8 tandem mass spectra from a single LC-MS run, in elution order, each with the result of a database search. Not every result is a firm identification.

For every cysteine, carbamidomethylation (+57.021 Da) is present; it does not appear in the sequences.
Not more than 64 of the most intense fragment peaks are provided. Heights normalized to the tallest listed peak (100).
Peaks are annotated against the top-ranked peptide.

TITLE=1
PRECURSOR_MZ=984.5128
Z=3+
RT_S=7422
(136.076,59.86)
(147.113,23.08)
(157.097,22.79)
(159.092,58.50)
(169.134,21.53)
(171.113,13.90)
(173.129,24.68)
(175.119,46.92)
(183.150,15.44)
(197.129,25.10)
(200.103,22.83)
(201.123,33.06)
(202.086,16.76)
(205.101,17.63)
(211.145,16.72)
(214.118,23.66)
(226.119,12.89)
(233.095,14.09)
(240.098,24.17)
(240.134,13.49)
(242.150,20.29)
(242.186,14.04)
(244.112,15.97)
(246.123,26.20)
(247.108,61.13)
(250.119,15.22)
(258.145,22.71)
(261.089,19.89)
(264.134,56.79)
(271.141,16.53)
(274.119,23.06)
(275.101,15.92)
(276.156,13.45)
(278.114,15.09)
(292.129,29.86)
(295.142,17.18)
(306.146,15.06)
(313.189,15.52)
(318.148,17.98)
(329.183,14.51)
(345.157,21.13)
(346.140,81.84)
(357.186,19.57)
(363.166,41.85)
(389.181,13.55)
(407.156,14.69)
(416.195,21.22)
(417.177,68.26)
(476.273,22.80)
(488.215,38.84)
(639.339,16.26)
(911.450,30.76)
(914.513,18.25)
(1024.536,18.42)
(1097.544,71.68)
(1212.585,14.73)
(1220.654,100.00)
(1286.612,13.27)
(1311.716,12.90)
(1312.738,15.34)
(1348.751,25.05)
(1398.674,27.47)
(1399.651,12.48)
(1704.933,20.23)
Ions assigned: 147.113 [y1 +K], 276.156 [y2 +E], 476.273 [y4 +SL], 639.339 [y5 +Y], 911.450 [y8 +GSQ], 1024.536 [y9 +I], 1220.654 [y11 +PV], 1348.751 [y12 +K], 1704.933 [y15 +GWL], 292.129 [b2 +QY], 363.166 [b3 +A], 258.145 [y2-H2O], 274.119 [b2-H2O], 275.101 [b2-NH3], 345.157 [b3-H2O], 346.140 [b3-NH3], 416.195 [b4-H2O], 417.177 [b4-NH3], 488.215 [b5-NH3], 1286.612 [b13-H2O], 264.134 [a2], 169.134 [int(PV-CO)], 171.113 [int(IG)], 173.129 [int(SL-CO)], 197.129 [int(PV)], 200.103 [int(QA)], 201.123 [int(SL)], 214.118 [int(AAA)], 233.095 [int(ME-CO)], 242.150 [int(LQ)], 242.186 [int(LK)], 261.089 [int(ME)], 306.146 [int(YAA)], 313.189 [int(ALQ)], 136.076 [imm. Y], 159.092 [imm. W]
Candidate sequences:
1. QYAAALQAGMEIGWLKPVIGSQYSLEK 90%
Bonds covered: 11 of 26
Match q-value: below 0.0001
Protein: Enoyl reductase (ER) domain-containing protein (CRYZ, A0ABI7XTE9)

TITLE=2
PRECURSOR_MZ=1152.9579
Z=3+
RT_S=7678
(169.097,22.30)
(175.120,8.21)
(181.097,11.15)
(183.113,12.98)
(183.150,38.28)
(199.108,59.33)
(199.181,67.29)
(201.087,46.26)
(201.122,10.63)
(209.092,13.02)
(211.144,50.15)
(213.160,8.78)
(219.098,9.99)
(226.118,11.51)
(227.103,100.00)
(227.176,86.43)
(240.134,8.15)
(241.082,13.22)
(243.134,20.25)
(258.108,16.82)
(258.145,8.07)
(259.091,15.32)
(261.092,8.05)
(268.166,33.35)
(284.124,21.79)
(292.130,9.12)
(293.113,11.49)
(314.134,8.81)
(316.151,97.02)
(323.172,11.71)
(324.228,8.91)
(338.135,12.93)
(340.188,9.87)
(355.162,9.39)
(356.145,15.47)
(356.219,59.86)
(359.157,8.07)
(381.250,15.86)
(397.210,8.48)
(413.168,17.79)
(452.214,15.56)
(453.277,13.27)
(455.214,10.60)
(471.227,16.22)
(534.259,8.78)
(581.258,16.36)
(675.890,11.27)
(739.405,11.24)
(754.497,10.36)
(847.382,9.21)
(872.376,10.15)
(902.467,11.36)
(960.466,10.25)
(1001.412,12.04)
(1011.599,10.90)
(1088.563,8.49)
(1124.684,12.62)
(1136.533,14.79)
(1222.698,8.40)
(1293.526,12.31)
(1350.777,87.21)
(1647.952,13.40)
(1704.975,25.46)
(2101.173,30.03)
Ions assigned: 754.497 [y7], 1011.599 [y10 +GAE], 1124.684 [y11 +L], 1350.777 [y13 +PE], 675.890 [y13++], 1647.952 [y16 +PTV], 1704.975 [y17 +G], 2101.173 [y21], 227.176 [b2 +LL], 356.219 [b3 +E], 201.122 [y2-NH3], 199.181 [a2], 258.108 [int(GAE)], 268.166 [int(VPA)], 284.124 [int(PEG)], 340.188 [int(PEL)], 359.157 [int(TEQ)], 381.250 [int(PAVL)], 397.210 [int(EVPA)]
Candidate sequences:
1. LLEVPAVLTEQYPEGLGPTVPELGAEGLRPLAK 90%
Bonds covered: 9 of 32
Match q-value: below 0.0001

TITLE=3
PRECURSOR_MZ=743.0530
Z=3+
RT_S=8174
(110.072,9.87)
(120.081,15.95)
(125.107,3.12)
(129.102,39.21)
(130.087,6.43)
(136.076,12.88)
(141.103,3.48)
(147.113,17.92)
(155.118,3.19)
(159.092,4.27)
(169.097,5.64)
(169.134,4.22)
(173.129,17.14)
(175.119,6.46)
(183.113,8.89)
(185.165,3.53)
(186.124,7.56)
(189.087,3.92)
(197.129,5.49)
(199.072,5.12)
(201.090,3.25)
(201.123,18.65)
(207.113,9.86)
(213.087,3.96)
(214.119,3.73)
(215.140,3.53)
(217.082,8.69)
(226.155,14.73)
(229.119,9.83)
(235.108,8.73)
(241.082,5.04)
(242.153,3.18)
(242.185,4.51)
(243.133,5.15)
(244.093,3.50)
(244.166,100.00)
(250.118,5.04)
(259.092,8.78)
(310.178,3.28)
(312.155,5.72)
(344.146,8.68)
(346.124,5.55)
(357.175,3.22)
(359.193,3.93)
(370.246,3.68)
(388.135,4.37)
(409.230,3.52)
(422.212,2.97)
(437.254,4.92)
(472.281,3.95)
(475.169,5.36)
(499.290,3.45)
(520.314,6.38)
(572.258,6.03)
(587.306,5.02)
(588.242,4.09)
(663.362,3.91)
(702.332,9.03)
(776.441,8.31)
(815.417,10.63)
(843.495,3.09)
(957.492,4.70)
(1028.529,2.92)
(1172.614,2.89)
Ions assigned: 147.113 [y1 +K], 244.166 [y2 +P], 359.193 [y3 +D], 472.281 [y4 +L], 587.306 [y5 +D], 702.332 [y6 +D], 815.417 [y7 +L], 1028.529 [y9 +NV], 201.123 [b2 +LS], 957.492 [b8], 129.102 [y1-H2O], 130.087 [y1-NH3], 226.155 [y2-H2O], 183.113 [b2-H2O], 312.155 [b3-H2O], 173.129 [a2], 186.124 [int(NV-CO)], 189.087 [int(SE-CO)], 199.072 [int(SE-H2O)], 213.087 [int(DP)], 214.119 [int(NV)], 215.140 [int(EL-CO)], 217.082 [int(SE)], 229.119 [int(LD)], 241.082 [int(EE-H2O)], 242.153 [int(QL)], 242.185 [int(LK)], 243.133 [int(EL)], 244.093 [int(EN)], 259.092 [int(EE)], 344.146 [int(LDD)], 346.124 [int(SEE)], 357.175 [int(LEN)], 370.246 [int(LKQ)], 388.135 [int(EEE)], 475.169 [int(SEEE)], 499.290 [int(ELKQ)]
Candidate sequences:
1. LSEEELKQLENVLDDLDPK 99%
Bonds covered: 10 of 18
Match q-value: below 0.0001
Protein: Tropomodulin 2 (NANS, A0ABI7ZPZ1)

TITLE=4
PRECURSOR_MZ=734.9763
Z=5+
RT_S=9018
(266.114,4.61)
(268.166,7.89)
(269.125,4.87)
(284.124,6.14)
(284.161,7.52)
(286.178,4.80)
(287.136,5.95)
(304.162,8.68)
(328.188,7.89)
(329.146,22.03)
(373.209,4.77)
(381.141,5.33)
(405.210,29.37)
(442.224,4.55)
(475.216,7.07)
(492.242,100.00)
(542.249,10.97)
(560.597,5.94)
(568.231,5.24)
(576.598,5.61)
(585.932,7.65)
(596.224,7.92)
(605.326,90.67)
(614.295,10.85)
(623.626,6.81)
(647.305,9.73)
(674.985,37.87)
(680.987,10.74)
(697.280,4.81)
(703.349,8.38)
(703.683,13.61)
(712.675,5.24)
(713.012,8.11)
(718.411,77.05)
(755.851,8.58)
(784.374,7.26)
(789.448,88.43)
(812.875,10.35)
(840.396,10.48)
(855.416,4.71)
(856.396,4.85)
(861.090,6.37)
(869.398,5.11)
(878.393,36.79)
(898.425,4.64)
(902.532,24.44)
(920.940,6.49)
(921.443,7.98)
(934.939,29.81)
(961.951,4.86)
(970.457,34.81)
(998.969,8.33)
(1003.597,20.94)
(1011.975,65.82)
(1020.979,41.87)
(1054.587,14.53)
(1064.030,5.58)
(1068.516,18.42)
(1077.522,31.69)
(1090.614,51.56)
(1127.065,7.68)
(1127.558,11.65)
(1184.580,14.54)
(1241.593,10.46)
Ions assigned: 304.162 [y2 +ER], 405.210 [y3 +T], 492.242 [y4 +S], 605.326 [y5 +I], 718.411 [y6 +L], 789.448 [y7 +A], 902.532 [y8 +L], 1090.614 [y10 +ST], 697.280 [b6], 755.851 [b13++], 812.875 [b15++ +GG], 542.249 [b15+++], 878.393 [b16++ +M], 585.932 [b16+++], 934.939 [b17++ +I], 623.626 [b17+++], 970.457 [b18++ +A], 647.305 [b18+++], 1020.979 [b19++ +T], 680.987 [b19+++], 1077.522 [b20++ +L], 1127.065 [b21++ +V], 1184.580 [b22++ +D], 1241.593 [b23++ +N], 861.090 [b24+++ +V], 287.136 [y2-NH3], 475.216 [y4-NH3], 1011.975 [b19-H2O++], 1068.516 [b20-H2O++], 268.166 [int(IAT-H2O)], 286.178 [int(IAT)], 328.188 [int(LVD)], 329.146 [int(VDN)], 373.209 [int(STLA)], 1127.558 [b21++ isotope]
Candidate sequences:
1. VEDDHTNKYGTLHGGMIATLVDNVSTLALISTER 99%
Bonds covered: 19 of 33
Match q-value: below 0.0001
Protein: Thioesterase domain-containing protein (ACOT13, A0ABI7ZDU6)

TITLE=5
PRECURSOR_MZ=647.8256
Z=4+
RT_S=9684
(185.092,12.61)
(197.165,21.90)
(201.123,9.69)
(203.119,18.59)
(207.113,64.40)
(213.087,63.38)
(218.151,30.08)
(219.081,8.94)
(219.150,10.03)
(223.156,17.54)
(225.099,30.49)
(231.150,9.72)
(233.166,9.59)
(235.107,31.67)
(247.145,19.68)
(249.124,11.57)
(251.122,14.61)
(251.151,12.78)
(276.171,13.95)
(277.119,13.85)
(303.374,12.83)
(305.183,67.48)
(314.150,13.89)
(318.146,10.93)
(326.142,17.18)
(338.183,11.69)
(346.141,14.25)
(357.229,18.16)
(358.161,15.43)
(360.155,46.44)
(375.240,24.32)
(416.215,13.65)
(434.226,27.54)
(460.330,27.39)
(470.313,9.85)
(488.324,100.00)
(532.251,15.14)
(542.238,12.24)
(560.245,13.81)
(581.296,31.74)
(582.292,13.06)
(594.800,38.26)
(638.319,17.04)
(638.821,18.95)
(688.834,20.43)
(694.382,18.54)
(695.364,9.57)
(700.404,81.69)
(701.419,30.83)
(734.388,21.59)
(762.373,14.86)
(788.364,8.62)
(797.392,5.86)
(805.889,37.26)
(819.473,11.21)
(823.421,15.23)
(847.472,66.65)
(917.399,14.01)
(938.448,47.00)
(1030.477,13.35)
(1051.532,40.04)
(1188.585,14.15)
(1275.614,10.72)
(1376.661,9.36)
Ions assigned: 218.151 [y2 +AK], 305.183 [y3 +S], 434.226 [y4 +E], 581.296 [y5 +F], 694.382 [y6 +L], 823.421 [y7 +E], 938.448 [y8 +D], 1051.532 [y9 +I], 1188.585 [y10 +H], 594.800 [y10++], 1275.614 [y11 +S], 638.319 [y11++], 1376.661 [y12 +T], 688.834 [y12++], 762.373 [y13++ +F], 805.889 [y14++ +S], 276.171 [b2 +KF], 375.240 [b3 +V], 488.324 [b4 +I], 700.404 [b6 +PD], 847.472 [b7 +F], 201.123 [y2-NH3], 416.215 [y4-H2O], 357.229 [b3-H2O], 470.313 [b4-H2O], 460.330 [a4], 819.473 [a7], 185.092 [int(PD-CO)], 207.113 [int(SF-CO)], 213.087 [int(PD)], 219.081 [int(MS)], 219.150 [int(FV-CO)], 223.156 [int(HI-CO)], 225.099 [int(SH)], 235.107 [int(SF)], 247.145 [int(FV)], 249.124 [int(FT)], 251.151 [int(HI)], 277.119 [int(FE)], 338.183 [int(SHI)], 358.161 [int(IDE)], 360.155 [int(PDF)], 638.821 [y11++ isotope]
Candidate sequences:
1. KFVIPDFMSFTSHIDELFESAK 99%
Bonds covered: 18 of 21
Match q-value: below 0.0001
Protein: glutaminase (GLS, A0ABI7ZHV7)

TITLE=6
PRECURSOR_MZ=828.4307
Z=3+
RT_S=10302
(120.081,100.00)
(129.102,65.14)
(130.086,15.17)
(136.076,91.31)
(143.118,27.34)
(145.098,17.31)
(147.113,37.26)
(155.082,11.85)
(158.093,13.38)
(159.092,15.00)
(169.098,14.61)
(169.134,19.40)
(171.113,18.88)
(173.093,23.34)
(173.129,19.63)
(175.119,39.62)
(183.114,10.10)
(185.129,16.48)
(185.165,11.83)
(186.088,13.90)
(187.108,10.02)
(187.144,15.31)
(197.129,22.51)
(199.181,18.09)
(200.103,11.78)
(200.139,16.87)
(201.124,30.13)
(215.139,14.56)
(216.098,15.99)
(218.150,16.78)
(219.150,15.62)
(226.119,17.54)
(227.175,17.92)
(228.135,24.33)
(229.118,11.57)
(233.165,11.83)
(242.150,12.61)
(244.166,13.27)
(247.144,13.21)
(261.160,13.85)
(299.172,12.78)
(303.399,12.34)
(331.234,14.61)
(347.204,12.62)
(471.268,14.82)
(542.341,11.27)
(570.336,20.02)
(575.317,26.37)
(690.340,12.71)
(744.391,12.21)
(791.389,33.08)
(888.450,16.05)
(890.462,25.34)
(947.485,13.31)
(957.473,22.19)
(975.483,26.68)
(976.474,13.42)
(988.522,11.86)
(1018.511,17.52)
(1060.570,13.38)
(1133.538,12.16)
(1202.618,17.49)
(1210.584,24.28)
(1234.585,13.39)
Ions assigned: 175.119 [y1 +R], 347.204 [y3 +AT], 575.317 [y5 +VE], 690.340 [y6 +D], 791.389 [y7 +T], 890.462 [y8 +V], 1018.511 [y10 +GA], 1133.538 [y11 +D], 1234.585 [y12 +T], 173.093 [b2 +TA], 158.093 [y1-NH3], 155.082 [b2-H2O], 145.098 [a2], 228.135 [int(GAV)], 120.081 [imm. F], 136.076 [imm. Y]
Candidate sequences:
1. TASQYFVLLLLTDGAVTDVEATR 90%
Bonds covered: 10 of 22
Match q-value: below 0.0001
Protein: C2 domain-containing protein (CPNE1, A0ABI7ZVQ2)

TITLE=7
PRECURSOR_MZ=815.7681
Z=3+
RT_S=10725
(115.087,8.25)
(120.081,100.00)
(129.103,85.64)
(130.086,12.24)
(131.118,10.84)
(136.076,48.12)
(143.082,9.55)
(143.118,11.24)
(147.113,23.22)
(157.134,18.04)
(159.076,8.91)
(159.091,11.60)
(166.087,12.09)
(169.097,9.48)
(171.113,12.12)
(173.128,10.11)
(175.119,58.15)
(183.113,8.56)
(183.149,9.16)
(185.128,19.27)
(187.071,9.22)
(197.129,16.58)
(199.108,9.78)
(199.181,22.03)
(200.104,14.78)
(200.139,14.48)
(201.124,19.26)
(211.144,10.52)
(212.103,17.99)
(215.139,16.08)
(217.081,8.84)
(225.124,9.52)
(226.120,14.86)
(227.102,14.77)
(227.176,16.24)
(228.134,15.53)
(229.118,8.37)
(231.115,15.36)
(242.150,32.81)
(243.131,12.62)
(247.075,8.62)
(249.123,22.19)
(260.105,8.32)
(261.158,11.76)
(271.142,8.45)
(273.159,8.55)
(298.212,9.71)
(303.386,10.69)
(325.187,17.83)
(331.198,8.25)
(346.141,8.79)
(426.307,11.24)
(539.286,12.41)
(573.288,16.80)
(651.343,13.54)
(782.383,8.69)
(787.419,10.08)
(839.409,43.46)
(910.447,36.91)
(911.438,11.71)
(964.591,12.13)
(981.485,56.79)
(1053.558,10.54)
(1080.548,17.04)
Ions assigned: 175.119 [y1 +R], 651.343 [y5], 782.383 [y6 +M], 839.409 [y7 +G], 910.447 [y8 +A], 981.485 [y9 +A], 1080.548 [y10 +V], 185.128 [b2 +AL], 426.307 [b4 +KL], 964.591 [b9], 157.134 [a2], 200.104 [int(AAG)], 242.150 [int(VAA)], 260.105 [int(AGM)], 271.142 [int(AAQ)], 325.187 [int(LPN)], 346.141 [int(VDM)], 539.286 [int(PNLVD)], 136.076 [imm. Y]
Candidate sequences:
1. ALKLPNLVDMAAQVAAGMAYIER 90%
Bonds covered: 10 of 22
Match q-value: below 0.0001
Protein: Tyrosine-protein kinase (FYN, A0ABI7VWB0)

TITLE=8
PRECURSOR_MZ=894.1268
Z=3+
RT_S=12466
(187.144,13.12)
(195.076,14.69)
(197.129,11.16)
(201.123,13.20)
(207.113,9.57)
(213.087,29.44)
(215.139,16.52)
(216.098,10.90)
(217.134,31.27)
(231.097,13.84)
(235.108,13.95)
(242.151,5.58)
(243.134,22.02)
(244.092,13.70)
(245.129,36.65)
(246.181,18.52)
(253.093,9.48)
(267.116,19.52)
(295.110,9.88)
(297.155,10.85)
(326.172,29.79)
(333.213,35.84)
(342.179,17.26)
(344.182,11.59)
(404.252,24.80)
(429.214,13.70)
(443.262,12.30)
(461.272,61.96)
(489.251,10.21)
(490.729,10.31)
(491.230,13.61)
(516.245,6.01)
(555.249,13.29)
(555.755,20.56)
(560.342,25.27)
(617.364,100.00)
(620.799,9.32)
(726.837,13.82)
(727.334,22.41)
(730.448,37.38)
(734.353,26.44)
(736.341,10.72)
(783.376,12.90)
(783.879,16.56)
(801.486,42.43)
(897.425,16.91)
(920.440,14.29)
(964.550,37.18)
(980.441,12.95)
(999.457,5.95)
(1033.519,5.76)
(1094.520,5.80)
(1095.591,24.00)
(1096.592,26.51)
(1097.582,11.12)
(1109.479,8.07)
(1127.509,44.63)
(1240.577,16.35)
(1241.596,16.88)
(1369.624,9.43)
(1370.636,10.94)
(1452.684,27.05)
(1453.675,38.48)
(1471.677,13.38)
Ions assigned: 980.441 [b8], 490.729 [b8++], 1240.577 [b10 +LM(ox)], 620.799 [b10++], 1369.624 [b11 +E], 1452.684 [b12-H2O], 726.837 [b12-H2O++], 727.334 [b12-NH3++], 1370.636 [b11 isotope]
Candidate sequences:
1. M(ox)RTDVVDFLM(ox)ETFIMFKNLIGK 60%
Probably co-isolated: FPPFSSAYTELETIMYALGVGASVK/3 at m/z 893.47, with 245.129 [b2], 246.181 [y2], 333.213 [y3], 404.252 [y4], 461.272 [y5], 489.251 [b4], 560.342 [y6], 617.364 [y7], 730.448 [y8], 734.353 [b7], 801.486 [y9], 897.425 [b8], 964.550 [y10], 1095.591 [y11], 1127.509 [b10]

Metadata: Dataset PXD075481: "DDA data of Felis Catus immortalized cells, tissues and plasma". The sample was prepared from Felis catus. Sample details: material: brain tissue; health: healthy. The digesting enzyme was trypsin. Precursors were fragmented using HCD; instrument: Q Exactive HF.